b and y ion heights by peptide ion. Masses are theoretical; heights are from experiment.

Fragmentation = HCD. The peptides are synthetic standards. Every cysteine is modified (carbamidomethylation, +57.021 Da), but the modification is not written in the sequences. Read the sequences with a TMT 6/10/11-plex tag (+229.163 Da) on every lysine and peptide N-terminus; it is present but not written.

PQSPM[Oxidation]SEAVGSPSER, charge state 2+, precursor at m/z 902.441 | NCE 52
175.119 = 999 "y1"
304.162 = 180 "y2"
327.223 = 110 "b1"
391.194 = 60 "y3"
455.282 = 869 "b2"
488.246 = 490 "y4"
542.314 = 460 "b3"
575.278 = 100 "y5"
632.300 = 110 "y6"
731.368 = 40 "y7"
802.405 = 170 "y8"
931.448 = 130 "y9"
1018.480 = 60 "y10"

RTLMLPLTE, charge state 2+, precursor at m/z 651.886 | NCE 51
148.060 = 959 "y1"
249.108 = 509 "y2"
366.225 = 749 "b4++"
386.271 = 490 "b1"
422.767 = 180 "b5++"
459.245 = 20 "y4"
471.294 = 280 "b6++"
487.319 = 280 "b2"
600.403 = 869 "b3"
731.444 = 999 "b4"
844.528 = 150 "b5"

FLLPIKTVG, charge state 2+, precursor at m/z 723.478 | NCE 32
377.239 = 569 "b1"
422.279 = 30 "y6++"
490.323 = 739 "b2"
585.904 = 350 "b6++"
603.407 = 999 "b3"
633.413 = 150 "y4"
636.428 = 400 "b7++"
685.962 = 430 "b8++"
700.460 = 20 "b4"
746.497 = 30 "y5"
813.544 = 60 "b5"
843.550 = 829 "y6"
956.634 = 170 "y7"
1069.718 = 140 "y8"

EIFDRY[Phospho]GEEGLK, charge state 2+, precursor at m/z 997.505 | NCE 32
359.213 = 390 "b1"
376.276 = 999 "y1"
472.297 = 350 "b2"
489.360 = 120 "y2"
546.381 = 649 "y3"
619.365 = 170 "b3"
630.813 = 679 "y8++"
675.424 = 310 "y4"
688.326 = 100 "y9++"
734.392 = 949 "b4"
761.861 = 180 "y10++"
809.871 = 130 "b11++"
818.403 = 609 "y11++"
861.488 = 190 "y6"
1260.619 = 679 "y8"
1319.587 = 170 "b8"
1448.630 = 260 "b9"
1618.735 = 150 "b11"
1635.798 = 90 "y11"

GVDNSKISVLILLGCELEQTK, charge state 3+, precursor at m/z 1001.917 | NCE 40
287.192 = 40 "b1"
376.276 = 290 "y1"
386.260 = 40 "b2"
477.323 = 220 "y2"
501.287 = 190 "b3"
530.314 = 150 "b6++"
586.856 = 160 "b7++"
605.382 = 190 "y3"
615.330 = 30 "b4"
630.372 = 549 "b8++"
679.906 = 749 "b9++"
734.425 = 170 "y4"
736.448 = 999 "b10++"
792.990 = 529 "b11++"
847.509 = 130 "y5"
849.532 = 210 "b12++"
934.585 = 30 "b14++"
976.551 = 80 "y6"
1059.620 = 60 "b6"
1136.582 = 80 "y7"
1172.704 = 70 "b7"
1193.603 = 260 "y8"
1259.736 = 50 "b8"
1306.687 = 110 "y9"
1358.804 = 50 "b9"
1419.771 = 60 "y10"
1532.856 = 40 "y11"

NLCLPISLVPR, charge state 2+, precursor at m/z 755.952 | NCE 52
175.119 = 480 "y1"
272.172 = 470 "y2"
344.213 = 999 "b1"
371.240 = 70 "y3"
457.297 = 410 "b2"
484.324 = 30 "y4"
571.356 = 30 "y5"
617.328 = 689 "b3"
730.412 = 290 "b4"
781.493 = 40 "y7"
827.465 = 10 "b5"
940.549 = 20 "b6"

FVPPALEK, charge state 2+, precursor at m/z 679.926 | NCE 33
376.276 = 100 "y1"
377.239 = 470 "b1"
393.750 = 50 "y5++"
442.276 = 310 "y6++"
476.307 = 729 "b2"
505.318 = 60 "y2"
573.360 = 20 "b3"
618.402 = 60 "y3"
689.440 = 40 "y4"
741.450 = 20 "b5"
786.492 = 160 "y5"
854.534 = 20 "b6"
883.545 = 999 "y6"
982.613 = 120 "y7"
983.576 = 40 "b7"

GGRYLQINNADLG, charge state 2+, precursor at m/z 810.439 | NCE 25
189.123 = 10 "y2"
452.764 = 10 "b6++"
509.306 = 20 "b7++"
566.327 = 20 "b8++"
603.273 = 10 "y6"
623.349 = 70 "b9++"
658.867 = 140 "b10++"
716.381 = 999 "b11++"
772.923 = 360 "b12++"
776.462 = 20 "b5"
904.520 = 20 "b6"
1131.647 = 10 "b8"

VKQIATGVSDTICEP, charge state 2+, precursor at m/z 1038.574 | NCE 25
405.144 = 300 "y3"
578.876 = 60 "b7++"
628.411 = 170 "b8++"
671.927 = 50 "b9++"
686.497 = 60 "b2"
729.440 = 579 "b10++"
779.964 = 769 "b11++"
836.506 = 999 "b12++"
927.639 = 110 "b4"
998.676 = 130 "b5"
1099.724 = 80 "b6"
1149.509 = 60 "y11"
1255.814 = 210 "b8"
1457.873 = 70 "b10"
1672.005 = 180 "b12"

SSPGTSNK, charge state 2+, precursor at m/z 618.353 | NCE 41
317.202 = 919 "b1"
376.276 = 190 "y1"
404.234 = 849 "b2"
490.319 = 220 "y2"
577.351 = 430 "y3"
735.420 = 160 "y5"
746.388 = 160 "b6"
832.473 = 999 "y6"
860.431 = 160 "b7"
919.505 = 230 "y7"

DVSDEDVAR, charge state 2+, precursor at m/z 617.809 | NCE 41
175.119 = 519 "y1"
246.156 = 60 "y2"
444.266 = 140 "b2"
460.251 = 110 "y4"
531.298 = 90 "b3"
589.294 = 320 "y5"
646.325 = 390 "b4"
704.321 = 20 "y6"
775.367 = 110 "b5"
791.353 = 80 "y7"
890.394 = 999 "b6"
989.462 = 70 "b7"